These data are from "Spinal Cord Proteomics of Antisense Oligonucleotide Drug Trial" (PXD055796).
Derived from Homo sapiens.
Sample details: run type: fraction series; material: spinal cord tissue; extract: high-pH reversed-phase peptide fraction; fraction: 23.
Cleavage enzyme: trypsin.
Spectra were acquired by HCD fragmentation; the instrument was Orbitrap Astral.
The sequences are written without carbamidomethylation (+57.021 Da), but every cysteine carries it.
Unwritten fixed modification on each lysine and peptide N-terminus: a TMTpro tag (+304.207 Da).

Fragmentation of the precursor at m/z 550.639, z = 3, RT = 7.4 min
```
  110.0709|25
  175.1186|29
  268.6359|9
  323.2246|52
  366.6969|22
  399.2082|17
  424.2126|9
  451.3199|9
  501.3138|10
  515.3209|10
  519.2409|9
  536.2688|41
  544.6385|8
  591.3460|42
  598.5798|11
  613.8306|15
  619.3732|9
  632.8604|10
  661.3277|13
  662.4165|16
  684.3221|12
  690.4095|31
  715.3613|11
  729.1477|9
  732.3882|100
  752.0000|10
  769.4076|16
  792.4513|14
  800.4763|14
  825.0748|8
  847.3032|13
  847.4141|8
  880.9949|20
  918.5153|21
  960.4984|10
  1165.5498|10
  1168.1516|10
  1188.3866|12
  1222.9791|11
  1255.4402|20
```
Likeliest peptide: ATGGVIDPVHSHR (prob. 0.99)
Molecular formula: C65[13C]7H117N21[15N]2O21; Calculated monoisotopic mass: 1648.8970 Da; Matched intensity: 56%; Bonds covered: 7 of 12; Measured neutral mass: 1648.895 Da; Order not shown by the fragments: A1-G4, P8-V9, S11-H12
Ion assignments:
110.0709 → imm(H)
175.1186 → y1+
268.6359 → y4++
366.6969 → y6++
399.2082 → y3+
424.2126 → y7++
519.2409 → y4-NH3+
536.2688 → y4+
544.6385 → parent-H2O+++
591.3460 → b4+
662.4165 → a5+
690.4095 → b5+
715.3613 → y6-NH3+
732.3882 → y6+
847.4141 → y7+
918.5153 → b7+
960.4984 → y8+